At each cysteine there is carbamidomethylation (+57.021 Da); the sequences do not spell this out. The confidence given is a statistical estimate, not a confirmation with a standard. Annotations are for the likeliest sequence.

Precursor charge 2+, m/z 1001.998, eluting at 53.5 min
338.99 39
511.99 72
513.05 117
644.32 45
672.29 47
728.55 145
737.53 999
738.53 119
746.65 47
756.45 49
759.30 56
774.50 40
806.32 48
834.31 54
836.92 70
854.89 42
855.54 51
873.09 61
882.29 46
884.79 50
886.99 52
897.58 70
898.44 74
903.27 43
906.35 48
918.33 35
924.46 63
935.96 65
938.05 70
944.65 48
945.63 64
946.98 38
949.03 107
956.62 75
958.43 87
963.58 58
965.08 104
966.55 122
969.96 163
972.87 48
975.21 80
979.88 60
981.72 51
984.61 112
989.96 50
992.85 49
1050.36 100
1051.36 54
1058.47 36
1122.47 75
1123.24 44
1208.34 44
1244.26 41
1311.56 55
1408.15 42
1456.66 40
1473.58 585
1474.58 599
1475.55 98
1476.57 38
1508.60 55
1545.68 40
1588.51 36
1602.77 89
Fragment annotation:
513.05: b(6)-NH3
672.29: y(6)
728.55: y(14)-H2O^2+
737.53: y(14)^2+
759.30: y(7)
836.92: y(17)^2+
882.29: b(10)
1050.36: y(9)
1051.36: y(9) 13C
1456.66: y(14)-NH3
1473.58: y(14)
1474.58: y(14) 13C
Best hit: NTN(+0.98)AGAPPGTAYQSPLSLSR - unlikely, 25% / NTNAGAPPGTAYQ(+0.98)SPLSLSR - unlikely, 10% / N(+0.98)TNAGAPPGTAYQSPLSLSR - unlikely, 5% / something else - possible, 60%
Neutral mass: 2001.981 Da

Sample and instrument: The digesting enzyme was trypsin. Fragmentation used: CID. Low-resolution MS/MS; allow 0.5 m/z on fragment masses.